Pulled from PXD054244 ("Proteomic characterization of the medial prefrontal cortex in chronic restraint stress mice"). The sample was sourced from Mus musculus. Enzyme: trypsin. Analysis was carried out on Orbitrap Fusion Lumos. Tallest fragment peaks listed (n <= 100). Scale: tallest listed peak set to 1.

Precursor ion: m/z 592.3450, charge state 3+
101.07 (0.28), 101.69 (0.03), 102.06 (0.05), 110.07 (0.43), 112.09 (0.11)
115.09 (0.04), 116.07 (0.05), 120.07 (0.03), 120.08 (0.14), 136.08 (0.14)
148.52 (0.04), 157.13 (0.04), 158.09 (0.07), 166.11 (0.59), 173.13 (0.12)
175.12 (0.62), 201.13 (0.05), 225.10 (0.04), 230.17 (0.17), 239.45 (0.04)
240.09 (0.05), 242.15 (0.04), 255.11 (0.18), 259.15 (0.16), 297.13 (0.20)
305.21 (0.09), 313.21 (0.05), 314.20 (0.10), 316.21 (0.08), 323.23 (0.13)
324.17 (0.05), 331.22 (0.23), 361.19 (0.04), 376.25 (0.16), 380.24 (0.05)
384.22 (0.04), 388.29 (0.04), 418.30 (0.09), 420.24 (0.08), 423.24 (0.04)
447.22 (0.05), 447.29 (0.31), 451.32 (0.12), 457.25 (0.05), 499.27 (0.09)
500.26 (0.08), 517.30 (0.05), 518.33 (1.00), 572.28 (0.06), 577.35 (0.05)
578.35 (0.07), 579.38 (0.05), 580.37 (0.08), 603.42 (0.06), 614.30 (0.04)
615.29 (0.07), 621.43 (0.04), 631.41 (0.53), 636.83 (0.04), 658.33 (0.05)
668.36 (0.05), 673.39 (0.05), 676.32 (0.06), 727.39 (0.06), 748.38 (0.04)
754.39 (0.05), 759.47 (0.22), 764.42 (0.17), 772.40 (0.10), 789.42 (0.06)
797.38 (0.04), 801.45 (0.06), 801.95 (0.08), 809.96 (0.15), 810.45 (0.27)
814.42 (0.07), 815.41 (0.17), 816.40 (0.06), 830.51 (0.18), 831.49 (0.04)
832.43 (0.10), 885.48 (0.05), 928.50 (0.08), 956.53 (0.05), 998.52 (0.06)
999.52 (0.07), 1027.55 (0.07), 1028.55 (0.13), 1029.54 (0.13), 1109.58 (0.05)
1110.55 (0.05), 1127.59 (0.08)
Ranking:
1. [+304.2071]-AAAIQAISLDADRR | 0.99
Molecular formula: C69[13C]7H132N22[15N]2O24
Error: +6.2 ppm
Cleavages seen: 10 of 13
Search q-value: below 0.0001
From protein: Semaphorin-7A (Sema7a, Q9QUR8)
Location: 460-473
Residues whose order the peaks leave open: S8-D10, A11-D12
Peaks accounted for: imm(Q) (101.07) | imm(R-NH3) (112.09) | y1-NH3 (158.09) | y2++ (166.11) | internal IS-CO (173.13) | y1 (175.12) | internal IS (201.13) | internal IQ (242.15) | y4++ (259.15) | tag ion (305.21) | y2-H2O (313.21) | y2-NH3 (314.20) | y2 (331.22) | b1 (376.25) | b2 (447.29) | y4-H2O (499.27) | y4-NH3 (500.26) | b3 (518.33) | a4 (603.42) | y5-H2O (614.30) | y5-NH3 (615.29) | b4 (631.41) | y6-H2O (727.39) | b5 (759.47) | y7-H2O (814.42) | y7-NH3 (815.41) | b6 (830.51) | y7 (832.43) | y9-NH3 (999.52) | y10-NH3 (1127.59)